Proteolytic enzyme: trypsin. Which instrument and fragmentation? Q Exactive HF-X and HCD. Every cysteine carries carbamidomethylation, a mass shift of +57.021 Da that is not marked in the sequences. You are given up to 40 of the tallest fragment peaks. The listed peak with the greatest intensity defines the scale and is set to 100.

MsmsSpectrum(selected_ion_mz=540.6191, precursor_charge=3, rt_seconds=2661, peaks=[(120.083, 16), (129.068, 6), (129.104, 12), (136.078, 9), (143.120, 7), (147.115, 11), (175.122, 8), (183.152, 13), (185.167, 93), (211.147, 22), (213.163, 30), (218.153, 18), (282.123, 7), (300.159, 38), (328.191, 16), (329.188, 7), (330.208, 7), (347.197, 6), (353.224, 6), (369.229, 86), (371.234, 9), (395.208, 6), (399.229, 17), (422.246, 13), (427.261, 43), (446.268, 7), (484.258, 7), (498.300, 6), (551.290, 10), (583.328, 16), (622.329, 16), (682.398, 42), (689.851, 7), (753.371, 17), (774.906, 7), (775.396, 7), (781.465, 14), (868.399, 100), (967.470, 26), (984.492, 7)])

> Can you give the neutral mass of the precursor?
Multiplying (m/z − 1.00728) by 3 gives a neutral mass of 1618.835 Da.

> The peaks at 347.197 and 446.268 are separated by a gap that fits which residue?
A gap of 99.071 fits valine (V), residue mass 99.068.

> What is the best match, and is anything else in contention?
{"AGLGSHIYNNFVEAK": "99%"}

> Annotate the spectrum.
120.083 [immonium F]; 129.068 [b2]; 129.104 [y1-H2O]; 136.078 [immonium Y]; 147.115 [y1]; 218.153 [y2]; 329.188 [y3-H2O]; 347.197 [y3]; 446.268 [y4]; 689.851 [y12++]; 774.906 [y14++]; 967.470 [y8-NH3]; 984.492 [y8]
Apparently also in the isolation window: IVDMAEGFAK, charge 2, m/z 540.78; its peaks: 213.163 [b2]; 328.191 [b3]; 422.246 [y4]; 551.290 [y5]; 622.329 [y6]; 753.371 [y7]; 868.399 [y8]